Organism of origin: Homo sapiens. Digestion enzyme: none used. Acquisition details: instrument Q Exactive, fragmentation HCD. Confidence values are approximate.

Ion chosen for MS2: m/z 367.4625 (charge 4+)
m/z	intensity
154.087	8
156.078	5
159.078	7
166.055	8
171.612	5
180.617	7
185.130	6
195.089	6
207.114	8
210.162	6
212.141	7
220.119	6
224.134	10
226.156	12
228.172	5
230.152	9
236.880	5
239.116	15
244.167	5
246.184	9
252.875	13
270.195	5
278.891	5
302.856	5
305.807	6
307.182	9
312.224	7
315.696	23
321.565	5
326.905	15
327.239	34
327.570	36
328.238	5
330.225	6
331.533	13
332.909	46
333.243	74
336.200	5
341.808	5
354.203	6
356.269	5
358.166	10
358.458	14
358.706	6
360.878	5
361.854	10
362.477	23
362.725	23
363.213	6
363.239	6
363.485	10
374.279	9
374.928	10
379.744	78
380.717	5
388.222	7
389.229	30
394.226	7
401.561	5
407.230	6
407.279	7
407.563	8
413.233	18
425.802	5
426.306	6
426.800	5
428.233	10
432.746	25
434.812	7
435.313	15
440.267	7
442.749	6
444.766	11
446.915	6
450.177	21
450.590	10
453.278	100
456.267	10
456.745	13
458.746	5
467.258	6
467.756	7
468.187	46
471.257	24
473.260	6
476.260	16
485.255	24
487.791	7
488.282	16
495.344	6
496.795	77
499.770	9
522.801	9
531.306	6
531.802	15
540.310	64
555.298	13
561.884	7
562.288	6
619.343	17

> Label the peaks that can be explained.
379.744 -> y6++, 453.278 -> y7++, 496.795 -> y8++, 331.533 -> y8+++, 540.310 -> y9++, 394.226 -> y10+++, 619.343 -> y11++, 413.233 -> y11+++, 230.152 -> b2, 388.222 -> b4, 562.288 -> b6, 444.766 -> y7-NH3++, 487.791 -> y8-H2O++, 488.282 -> y8-NH3++, 531.306 -> y9-H2O++, 531.802 -> y9-NH3++, 212.141 -> b2-H2O

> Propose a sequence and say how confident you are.
TKGTSSFGKRRNK
Posterior probability: 0.99

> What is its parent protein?
Large ribosomal subunit protein eL37 (RPL37, P61927), residues 2 to 14.

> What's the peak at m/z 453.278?
m/z 453.278 is due to y7++, that is, the last 7 residues (FGKRRNK), charge 2+.

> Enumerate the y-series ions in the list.
y6, y7, y8, y9, y10 and y11.